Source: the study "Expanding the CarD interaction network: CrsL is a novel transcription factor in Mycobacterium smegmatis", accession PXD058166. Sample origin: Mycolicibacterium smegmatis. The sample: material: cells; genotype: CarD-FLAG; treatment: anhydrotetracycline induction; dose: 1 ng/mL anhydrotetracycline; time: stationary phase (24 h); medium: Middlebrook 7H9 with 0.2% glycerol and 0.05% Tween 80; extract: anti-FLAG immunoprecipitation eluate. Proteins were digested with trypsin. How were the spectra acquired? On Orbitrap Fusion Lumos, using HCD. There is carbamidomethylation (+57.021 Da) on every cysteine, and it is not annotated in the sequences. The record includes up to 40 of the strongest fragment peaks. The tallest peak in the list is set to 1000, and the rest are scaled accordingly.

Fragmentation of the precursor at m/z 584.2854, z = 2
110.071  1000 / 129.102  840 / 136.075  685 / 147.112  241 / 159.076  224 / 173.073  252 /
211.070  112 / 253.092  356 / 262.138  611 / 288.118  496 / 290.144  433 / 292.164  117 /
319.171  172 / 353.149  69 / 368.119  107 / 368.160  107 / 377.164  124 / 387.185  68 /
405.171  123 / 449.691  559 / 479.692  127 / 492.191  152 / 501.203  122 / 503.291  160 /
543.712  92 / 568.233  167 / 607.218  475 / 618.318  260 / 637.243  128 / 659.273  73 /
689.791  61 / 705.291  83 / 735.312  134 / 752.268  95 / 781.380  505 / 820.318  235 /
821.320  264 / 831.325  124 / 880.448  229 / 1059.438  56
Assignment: TGEVYDAIGSR 99%
Molecular formula: C49H78N14O19 | Monoisotopic mass: 1166.5568 Da | Share of listed intensity explained: 27% | Source protein: Pyridoxamine 5'-phosphate oxidase family protein (MSMEG_3863, A0QZ16) | Organism: Mycolicibacterium smegmatis | Measured neutral mass: 1166.556 Da | Order not fixed by the main ion series: T1-G2, A7-I8, G9-R11
Fragment annotation: 136.075 (imm. Y); 159.076 (b2); 288.118 (b3); 319.171 (y3); 387.185 (b4); 503.291 (y5); 618.318 (y6); 781.380 (y7); 880.448 (y8)
Probably co-isolated: NRDDGFDHEPFDDDHYDDHYDDR/5 at m/z 582.83, with 290.144 (y2); 405.171 (y3); 501.203 (b4); 568.233 (y4); 705.291 (b6); 820.318 (b7)